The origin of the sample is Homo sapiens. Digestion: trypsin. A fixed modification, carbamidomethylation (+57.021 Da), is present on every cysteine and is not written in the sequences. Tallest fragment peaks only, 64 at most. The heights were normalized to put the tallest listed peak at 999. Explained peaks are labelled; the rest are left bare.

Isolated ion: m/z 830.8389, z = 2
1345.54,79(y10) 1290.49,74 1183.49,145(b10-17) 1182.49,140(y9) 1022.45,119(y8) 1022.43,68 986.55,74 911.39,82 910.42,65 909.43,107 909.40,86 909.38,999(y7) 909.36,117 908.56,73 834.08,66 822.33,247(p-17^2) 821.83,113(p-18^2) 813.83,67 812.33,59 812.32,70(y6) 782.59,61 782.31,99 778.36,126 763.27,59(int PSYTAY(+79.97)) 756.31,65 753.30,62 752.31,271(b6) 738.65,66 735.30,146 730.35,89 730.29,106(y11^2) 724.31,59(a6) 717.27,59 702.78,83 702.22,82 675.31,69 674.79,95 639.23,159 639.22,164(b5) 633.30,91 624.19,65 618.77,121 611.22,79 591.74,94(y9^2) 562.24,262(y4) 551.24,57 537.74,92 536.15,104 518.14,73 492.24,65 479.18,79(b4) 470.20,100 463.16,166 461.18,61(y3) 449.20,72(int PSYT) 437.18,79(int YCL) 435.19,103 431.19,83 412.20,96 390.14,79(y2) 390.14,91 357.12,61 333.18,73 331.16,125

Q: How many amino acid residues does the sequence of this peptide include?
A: Number of residues: 13.

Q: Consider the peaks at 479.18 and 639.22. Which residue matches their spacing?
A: Measured gap 160.04 versus residue mass 160.03: a match to cysteine (C) with carbamidomethylation.

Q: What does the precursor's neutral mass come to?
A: Taking the proton mass 1.00728 off the m/z and then multiplying by 2 gives 1659.663 Da.

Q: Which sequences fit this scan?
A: NSNYCLPSYTAY(+79.97)K, secure